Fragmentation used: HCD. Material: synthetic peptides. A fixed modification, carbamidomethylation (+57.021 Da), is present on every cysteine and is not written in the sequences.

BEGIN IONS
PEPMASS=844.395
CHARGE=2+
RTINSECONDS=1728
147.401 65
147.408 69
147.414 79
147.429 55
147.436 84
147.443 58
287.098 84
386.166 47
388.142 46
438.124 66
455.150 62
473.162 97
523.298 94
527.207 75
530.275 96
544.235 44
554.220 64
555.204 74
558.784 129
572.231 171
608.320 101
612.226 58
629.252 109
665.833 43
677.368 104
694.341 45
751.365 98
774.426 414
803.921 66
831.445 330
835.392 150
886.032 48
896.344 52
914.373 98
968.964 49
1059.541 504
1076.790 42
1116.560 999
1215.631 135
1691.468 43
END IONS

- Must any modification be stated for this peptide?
  Nope.

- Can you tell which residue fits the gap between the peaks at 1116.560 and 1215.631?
  Here the gap is 99.071, a match for valine (V) with its residue mass of 99.068.

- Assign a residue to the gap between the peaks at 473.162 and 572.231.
  The distance between the peaks is 99.069, which fits the residue mass of valine (V), 99.068.

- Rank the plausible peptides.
  GENGDVGPMGPPGPPGPR
Estimated confidence: almost certain
Next best: none close

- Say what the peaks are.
  - NGD internal, 287.098
- NGDV internal, 386.166
- b5-H2O, 455.150
- b5, 473.162
- y5, 523.298
- y11++, 530.275
- a6, 544.235
- b6-H2O, 554.220
- b6-NH3, 555.204
- y12++, 558.784
- b6, 572.231
- y13++, 608.320
- b7-NH3, 612.226
- b7, 629.252
- y14++, 665.833
- y7, 677.368
- y15++, 694.341
- y16++, 751.365
- y8, 774.426
- y9, 831.445
- p-H2O++, 835.392
- b10, 914.373
- y11, 1059.541
- y12, 1116.560
- y13, 1215.631

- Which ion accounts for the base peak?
  At m/z 1116.560 the ion is y12, which denotes the last 12 residues (GPMGPPGPPGPR), charge 1+.

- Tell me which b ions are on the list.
  b5, b6, b7 and b10.

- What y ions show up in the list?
  y5, y7, y8, y9, y11, y12, y13, y14, y15 and y16.

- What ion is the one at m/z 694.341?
  What appears at m/z 694.341 is y15++, namely the last 15 residues (GDVGPMGPPGPPGPR), charge 2+.